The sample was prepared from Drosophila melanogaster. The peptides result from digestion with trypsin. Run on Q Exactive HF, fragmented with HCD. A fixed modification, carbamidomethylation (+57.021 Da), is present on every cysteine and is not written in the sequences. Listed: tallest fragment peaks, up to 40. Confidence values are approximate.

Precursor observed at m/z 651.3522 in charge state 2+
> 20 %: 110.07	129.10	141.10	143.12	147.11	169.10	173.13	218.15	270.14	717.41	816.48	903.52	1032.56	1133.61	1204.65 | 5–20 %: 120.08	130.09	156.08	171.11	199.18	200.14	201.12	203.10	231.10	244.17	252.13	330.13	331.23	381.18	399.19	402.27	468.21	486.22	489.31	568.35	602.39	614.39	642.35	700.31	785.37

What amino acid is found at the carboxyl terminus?
Residue: lysine (K).

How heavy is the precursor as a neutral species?
Evaluating 2 × (m/z − 1.00728) gives 1300.690 Da.

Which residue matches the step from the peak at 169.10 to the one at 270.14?
With a residue mass of 101.05, threonine (T) matches the gap of 101.04.

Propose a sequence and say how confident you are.
PATESVDLSAIAK - 0.99

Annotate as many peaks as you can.
y1 (147.11); y2 (218.15); y3 (331.23); y4 (402.27); y5 (489.31); y6 (602.39); y7 (717.41); y8 (816.48); y9 (903.52); y10 (1032.56); y11 (1133.61); y12 (1204.65); b2 (169.10); b3 (270.14); b4 (399.19); b5 (486.22); b7 (700.31); y1-H2O (129.10); y1-NH3 (130.09); y2-H2O (200.14); y2-NH3 (201.12); b3-H2O (252.13); b4-H2O (381.18); b5-H2O (468.21); a2 (141.10); p-H2O++ (642.35); internal TE-CO (203.10); internal TE (231.10)